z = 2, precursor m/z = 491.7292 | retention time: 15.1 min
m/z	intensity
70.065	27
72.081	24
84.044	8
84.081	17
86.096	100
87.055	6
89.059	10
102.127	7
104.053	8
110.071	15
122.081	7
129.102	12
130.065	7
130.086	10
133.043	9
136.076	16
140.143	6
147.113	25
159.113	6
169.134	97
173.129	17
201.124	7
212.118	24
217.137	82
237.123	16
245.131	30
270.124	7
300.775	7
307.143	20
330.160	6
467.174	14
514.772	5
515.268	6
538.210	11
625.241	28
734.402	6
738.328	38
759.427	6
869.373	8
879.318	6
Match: LMLSAC(+57.02)C(+57.02)K, confident, 99%
Bonds covered: 7 of 7 | Order not shown by the fragments: none
Peak labels: 86.096 imm. L/I, 217.137 a2, 738.328 y6, 245.131 b2, 625.241 y5, 147.113 y1, 307.143 y2, 84.081 imm. K-17, 173.129 int LS-28, 467.174 y3, 129.102 y1-18, 538.210 y4, 130.086 y1-17, 133.043 imm. C(cam), 869.373 y7, 104.053 imm. M, 201.124 int LS

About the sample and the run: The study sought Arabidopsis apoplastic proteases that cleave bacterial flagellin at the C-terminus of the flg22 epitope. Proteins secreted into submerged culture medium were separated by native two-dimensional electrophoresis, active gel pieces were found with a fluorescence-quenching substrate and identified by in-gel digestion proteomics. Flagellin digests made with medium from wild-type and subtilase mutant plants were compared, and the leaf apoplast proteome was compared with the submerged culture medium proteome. The peptides come from proteins digested with trypsin. Run on Q Exactive, fragmented with HCD.